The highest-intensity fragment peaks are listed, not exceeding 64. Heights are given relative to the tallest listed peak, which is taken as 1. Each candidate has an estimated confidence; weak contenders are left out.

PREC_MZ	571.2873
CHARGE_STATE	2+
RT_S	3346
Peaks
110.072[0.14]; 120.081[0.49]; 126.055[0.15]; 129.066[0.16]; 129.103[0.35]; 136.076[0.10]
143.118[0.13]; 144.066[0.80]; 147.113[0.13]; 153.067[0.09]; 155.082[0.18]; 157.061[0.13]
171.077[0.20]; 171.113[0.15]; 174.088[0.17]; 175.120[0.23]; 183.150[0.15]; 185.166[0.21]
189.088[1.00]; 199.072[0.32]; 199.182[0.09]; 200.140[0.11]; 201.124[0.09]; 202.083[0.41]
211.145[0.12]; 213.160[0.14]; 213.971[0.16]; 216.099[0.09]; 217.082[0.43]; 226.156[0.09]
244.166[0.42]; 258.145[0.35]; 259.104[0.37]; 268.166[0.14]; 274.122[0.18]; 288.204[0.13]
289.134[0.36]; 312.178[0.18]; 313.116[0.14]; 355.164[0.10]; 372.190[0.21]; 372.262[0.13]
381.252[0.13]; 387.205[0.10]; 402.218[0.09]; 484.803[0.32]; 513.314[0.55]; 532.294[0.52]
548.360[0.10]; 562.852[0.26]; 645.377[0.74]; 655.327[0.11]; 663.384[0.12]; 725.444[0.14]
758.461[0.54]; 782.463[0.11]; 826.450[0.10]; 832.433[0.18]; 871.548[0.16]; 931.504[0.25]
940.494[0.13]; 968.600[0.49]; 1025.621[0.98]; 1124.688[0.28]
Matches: {"NSNYDIFLR": "99%"}
Modifications: none
Elemental formula: C51H76N14O16
Error: +3.2 ppm
Intensity explained: 17%
Backbone bonds with an ion: 6 of 8
From protein: NLR family CARD domain-containing protein 3 (nlrc3l1, E7FBD8)
Residues the ladder does not order: N1-S2, I6-F7
Peak identities: 120.081 immonium F, 136.076 immonium Y, 174.088 a(2), 175.120 y(1), 202.083 b(2), 288.204 y(2), 548.360 y(4), 645.377 y(5)-H2O, 663.384 y(5), 826.450 y(6), 940.494 y(7)
Apparently also in the isolation window: DTNSGLVGPLLIC[Carbamidomethyl]KPK (3+), giving 147.113 y(1), 217.082 b(2), 244.166 y(2), 372.262 y(3), 532.294 y(4), 758.461 y(6), 871.548 y(7), 968.600 y(8), 1025.621 y(9), 1124.688 y(10)

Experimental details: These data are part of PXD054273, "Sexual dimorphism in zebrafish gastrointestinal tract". Sampled organism(s): Danio rerio. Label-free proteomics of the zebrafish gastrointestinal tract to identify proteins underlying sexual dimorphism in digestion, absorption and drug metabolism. Experimental condition: material: gastrointestinal tract. Cleaved with trypsin. Mass spectrometer Q Exactive HF, fragmentation HCD.